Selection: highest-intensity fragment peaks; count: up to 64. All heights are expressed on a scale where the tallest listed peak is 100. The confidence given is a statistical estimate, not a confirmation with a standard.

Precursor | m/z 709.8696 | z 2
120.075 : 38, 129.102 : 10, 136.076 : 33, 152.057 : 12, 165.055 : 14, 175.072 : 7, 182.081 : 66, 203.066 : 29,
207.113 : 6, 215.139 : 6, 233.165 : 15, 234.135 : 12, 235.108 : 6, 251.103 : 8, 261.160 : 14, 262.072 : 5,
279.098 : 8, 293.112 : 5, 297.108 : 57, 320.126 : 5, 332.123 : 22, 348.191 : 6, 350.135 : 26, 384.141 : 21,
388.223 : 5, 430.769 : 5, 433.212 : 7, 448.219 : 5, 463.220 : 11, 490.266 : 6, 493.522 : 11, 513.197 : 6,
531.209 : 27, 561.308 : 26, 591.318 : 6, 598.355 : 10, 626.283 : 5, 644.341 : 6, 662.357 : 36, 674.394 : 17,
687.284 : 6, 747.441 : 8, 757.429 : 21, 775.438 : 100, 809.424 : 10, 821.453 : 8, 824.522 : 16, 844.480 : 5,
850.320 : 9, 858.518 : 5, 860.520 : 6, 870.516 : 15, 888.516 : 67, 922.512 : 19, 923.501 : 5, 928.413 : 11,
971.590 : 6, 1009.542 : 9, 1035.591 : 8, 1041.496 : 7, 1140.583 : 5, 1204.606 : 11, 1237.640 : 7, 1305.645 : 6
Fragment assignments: 182.081 y1, 297.108 y2, 384.141 y3, 531.209 y4, 1204.606 y10, 1305.645 y11, 215.139 b2, 490.266 b4, 591.318 b5, 662.357 b6, 775.438 b7, 388.223 b7^2+, 888.516 b8, 1035.591 b9, 1237.640 b11, 279.098 y2-H2O, 513.197 y4-H2O, 626.283 y5-H2O, 598.355 b6-CH4SO, 644.341 b6-H2O, 757.429 b7-H2O, 824.522 b8-CH4SO, 870.516 b8-H2O, 971.590 b9-CH4SO, 747.441 a7, 175.072 int. SD-CO, 203.066 int. SD, 207.113 int. FS-CO, 233.165 int. IF-CO, 235.108 int. FS, 261.160 int. IF, 320.126 int. M[Oxidation]TA, 332.123 int. FSD-H2O, 348.191 int. IFS, 350.135 int. FSD, 433.212 int. M[Oxidation]TAI, 448.219 int. KM[Oxidation]TA, 463.220 int. IFSD, 136.076 imm. Y
What it could be:
- ITKM[Oxidation]TAIIFSDY (prob. 0.99)
PTMs: oxidation on M4
Calculated monoisotopic mass: 1417.7163 Da
Cleavages seen: 10 of 11
Protein match: Golgi apparatus protein 1 (GLG1, Q92896)
Taxon: Homo sapiens
Precursor neutral mass: 1417.725 Da
Order not shown by the fragments: K3-M4

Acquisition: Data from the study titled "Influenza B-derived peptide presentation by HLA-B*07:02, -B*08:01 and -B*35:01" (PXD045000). The biological material was derived from Homo sapiens. Cryomilled cell lysis, HLA-I immunoaffinity purification with W6/32, acid elution, RP-HPLC fractionation pooled into 9 pools, iRT peptides spiked; DDA LC-MS/MS on Q Exactive Plus. Recorded for this sample: strain: C1R.B*35:01; material: B-lymphoblastoid cells; genotype: transfected with HLA-B*35:01; treatment: uninfected; extract: HLA class I peptides immunopurified with W6/32 antibody; fraction: pool 4. The peptides were analyzed without enzymatic digestion.